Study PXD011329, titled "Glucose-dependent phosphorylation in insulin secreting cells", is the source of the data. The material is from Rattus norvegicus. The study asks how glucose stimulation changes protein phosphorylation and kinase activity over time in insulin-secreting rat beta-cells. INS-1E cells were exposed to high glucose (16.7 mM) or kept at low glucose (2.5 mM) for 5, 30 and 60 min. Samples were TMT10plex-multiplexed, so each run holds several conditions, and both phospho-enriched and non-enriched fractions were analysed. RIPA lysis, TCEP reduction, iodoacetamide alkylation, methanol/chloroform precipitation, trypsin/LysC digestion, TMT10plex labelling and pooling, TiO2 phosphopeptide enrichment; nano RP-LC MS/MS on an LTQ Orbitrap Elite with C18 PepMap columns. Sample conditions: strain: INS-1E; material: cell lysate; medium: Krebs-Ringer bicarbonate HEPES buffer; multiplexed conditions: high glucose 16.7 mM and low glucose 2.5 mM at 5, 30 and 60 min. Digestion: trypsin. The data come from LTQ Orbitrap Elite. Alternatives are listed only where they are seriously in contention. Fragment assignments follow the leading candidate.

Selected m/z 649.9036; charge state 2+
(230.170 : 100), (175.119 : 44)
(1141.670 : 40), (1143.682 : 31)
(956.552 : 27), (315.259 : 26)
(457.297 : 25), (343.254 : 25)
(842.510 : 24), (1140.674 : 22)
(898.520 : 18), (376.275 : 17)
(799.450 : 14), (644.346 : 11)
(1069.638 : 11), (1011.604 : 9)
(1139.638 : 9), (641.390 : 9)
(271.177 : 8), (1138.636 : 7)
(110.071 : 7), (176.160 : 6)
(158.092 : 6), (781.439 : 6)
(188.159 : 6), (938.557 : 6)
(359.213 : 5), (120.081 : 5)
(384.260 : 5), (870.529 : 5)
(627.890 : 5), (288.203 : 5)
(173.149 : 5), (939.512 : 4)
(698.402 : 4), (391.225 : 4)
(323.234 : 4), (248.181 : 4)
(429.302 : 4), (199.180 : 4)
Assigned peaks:
- 175.12: y1
- 288.20: y2
- 842.51: y8
- 956.55: y9
- 343.25: b1
- 457.30: b2
- 698.40: b5
- 799.45: b6
- 898.52: b7
- 1011.60: b8
- 158.09: y1-NH3
- 271.18: y2-NH3
- 384.26: y3-NH3
- 781.44: b6-H2O
- 315.26: a1
- 429.30: a2
- 870.53: a7
- 230.17: cleaved tag
Sequence: [TMT6plex]-INPSGTVLLR
P(correct): 99%
Calculated monoisotopic mass: 1297.7921 Da
Error: +0.4 ppm
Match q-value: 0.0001
Species: Rattus norvegicus
Residues the ladder does not order: P3-G5